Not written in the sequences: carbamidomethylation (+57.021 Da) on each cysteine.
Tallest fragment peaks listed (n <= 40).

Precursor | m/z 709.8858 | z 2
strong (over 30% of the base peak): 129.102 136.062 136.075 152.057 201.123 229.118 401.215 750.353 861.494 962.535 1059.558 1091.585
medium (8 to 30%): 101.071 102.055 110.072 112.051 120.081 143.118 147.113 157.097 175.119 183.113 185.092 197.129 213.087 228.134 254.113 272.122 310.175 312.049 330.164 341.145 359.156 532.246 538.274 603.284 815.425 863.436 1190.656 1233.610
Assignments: {"y1": 175.119, "y3": 401.215, "y4": 538.274, "y7": 861.494, "y8": 962.535, "y9": 1091.585, "y10": 1190.656, "b2": 229.118, "b3-H2O": 310.175, "a1": 102.055, "a2": 201.123, "int VET": 330.164, "immonium H": 110.072}
Putative peptide: EVVETPLLHPER
Probability correct: 99%
PTMs: none; Calculated monoisotopic mass: 1417.7565 Da; Mass error: +0.4 ppm; Share of listed intensity explained: 43%; Protein match: 26S proteasome regulatory subunit 7 (Psmc2, P46471); Position in protein: 189-200; Neutral mass: 1417.757 Da; Order taken from the database: E1-V2, P6-L8, P10-E11

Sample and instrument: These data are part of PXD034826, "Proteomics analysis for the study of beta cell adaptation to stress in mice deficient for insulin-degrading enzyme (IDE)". Organism of origin: Mus musculus. Sample details: strain: NOD; material: pancreatic islets. Protease used: trypsin. The spectra were recorded on timsTOF. The software merged each recognised isotope cluster into one peak at charge 1.